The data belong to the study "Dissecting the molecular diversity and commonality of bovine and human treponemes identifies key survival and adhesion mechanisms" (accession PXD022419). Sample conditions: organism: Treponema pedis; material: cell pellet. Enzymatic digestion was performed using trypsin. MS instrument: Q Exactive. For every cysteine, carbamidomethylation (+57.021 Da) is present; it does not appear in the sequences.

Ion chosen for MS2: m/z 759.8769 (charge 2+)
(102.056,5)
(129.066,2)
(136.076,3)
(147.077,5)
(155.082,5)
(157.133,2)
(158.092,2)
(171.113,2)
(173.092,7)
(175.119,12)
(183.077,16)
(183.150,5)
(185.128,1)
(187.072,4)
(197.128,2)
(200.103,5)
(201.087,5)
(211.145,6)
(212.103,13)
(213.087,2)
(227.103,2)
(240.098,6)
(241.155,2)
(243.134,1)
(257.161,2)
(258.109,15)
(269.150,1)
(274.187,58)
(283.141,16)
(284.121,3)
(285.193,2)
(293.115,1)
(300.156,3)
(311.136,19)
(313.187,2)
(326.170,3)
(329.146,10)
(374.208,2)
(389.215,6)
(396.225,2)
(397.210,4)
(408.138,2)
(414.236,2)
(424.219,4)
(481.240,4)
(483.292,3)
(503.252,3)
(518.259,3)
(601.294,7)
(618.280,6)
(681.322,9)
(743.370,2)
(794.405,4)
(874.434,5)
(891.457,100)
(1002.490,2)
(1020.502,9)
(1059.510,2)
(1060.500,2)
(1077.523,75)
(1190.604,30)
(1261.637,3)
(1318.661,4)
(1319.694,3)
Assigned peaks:
- a1, 102.056
- int(AG), 129.066
- imm Y, 136.076
- int(AL-28), 157.133
- y1-17, 158.092
- int(LG), 171.113
- a2, 173.092
- y1, 175.119
- b2-18, 183.077
- int(PL-28), 183.150
- int(AL), 185.128
- int(GE), 187.072
- int(AGA), 200.103
- b2, 201.087
- int(PL), 211.145
- int(EP), 227.103
- b3-18, 240.098
- y2-17, 257.161
- b3, 258.109
- y2, 274.187
- int(YE), 293.115
- int(LGE), 300.156
- b4-18, 311.136
- int(AGAL), 313.187
- b4, 329.146
- int(PLY), 374.208
- y3, 389.215
- int(LGEP), 397.210
- int(YED), 408.138
- b5-18, 424.219
- b6-18, 481.240
- int(EPLY), 503.252
- y4, 518.259
- int(PLYED), 618.280
- y5, 681.322
- y6, 794.405
- y7-17, 874.434
- y7, 891.457
- y8-18, 1002.490
- y8, 1020.502
- y9-18, 1059.510
- y9-17, 1060.500
- y9, 1077.523
- y10, 1190.604
- y11, 1261.637
- y12, 1318.661
Ranked matches:
- EAGALGEPLYEDVR - 0.99
PTMs: none | Formula: C66H103N17O24 | Theoretical neutral mass: 1517.7362 Da | Error: +2.0 ppm | Explained intensity: 86% | Cleavages seen: 12 of 13 | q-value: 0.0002 | Precursor neutral mass: 1517.739 Da